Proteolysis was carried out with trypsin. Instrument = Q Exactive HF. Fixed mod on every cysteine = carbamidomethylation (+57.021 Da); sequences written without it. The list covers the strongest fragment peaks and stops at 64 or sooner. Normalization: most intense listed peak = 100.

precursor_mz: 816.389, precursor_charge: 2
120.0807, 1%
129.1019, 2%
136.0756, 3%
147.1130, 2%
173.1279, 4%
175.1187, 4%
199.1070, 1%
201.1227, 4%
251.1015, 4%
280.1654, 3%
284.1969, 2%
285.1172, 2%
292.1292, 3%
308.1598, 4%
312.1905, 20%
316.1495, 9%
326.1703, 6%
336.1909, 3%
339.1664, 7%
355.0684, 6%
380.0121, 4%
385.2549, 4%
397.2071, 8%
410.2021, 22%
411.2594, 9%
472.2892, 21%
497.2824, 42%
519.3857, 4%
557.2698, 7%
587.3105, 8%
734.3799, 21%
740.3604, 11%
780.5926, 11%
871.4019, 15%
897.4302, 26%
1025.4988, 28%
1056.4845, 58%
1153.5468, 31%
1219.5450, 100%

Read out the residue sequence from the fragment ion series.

Neutral precursor mass: 1630.763 Da, from m/z 816.389 at charge 2+.

Reading from the C-terminal end, the y series starts at water plus a proton (19.018):
y1 175.1187: +156.1009 = R
y3 385.2549: +210.1362 = possibly L/I + P (order not shown)
y4 472.2892: +87.0343 = S
y5 587.3105: +115.0213 = D
y6 734.3799: +147.0694 = F
y7 897.4302: +163.0503 = Y
y8 1025.4988: +128.0686 = Q
y9 1153.5468: +128.0480 = Q
Step from the final y ion to the whole peptide (MH+): 478.22 = an unread stretch

b series | from N-terminus | start H+ (1.007):
b2 201.1227: +200.1154 = possibly L/I + S, or T + V (order not shown)
b3 316.1495: +115.0268 = D

b 316.1495 plus y 1153.5468 differs from the neutral mass plus two protons by 163.08 = Y

The steps fix (200.1154 Da)DYQQYFDS(210.1362 Da)R, where a mass stands for residues that they leave open.

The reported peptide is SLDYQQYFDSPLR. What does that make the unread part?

200.1154 = SL (calculated 200.116)
210.1362 = PL (calculated 210.137)
The peptide's calculated mass is 1630.763 Da.

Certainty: secure
Peak labels:
m/z 120.0807: imm. F
m/z 136.0756: imm. Y
m/z 173.1279: a2
m/z 175.1187: y1
m/z 201.1227: b2
m/z 316.1495: b3
m/z 385.2549: y3
m/z 472.2892: y4
m/z 587.3105: y5
m/z 734.3799: y6
m/z 897.4302: y7
m/z 1025.4988: y8
m/z 1153.5468: y9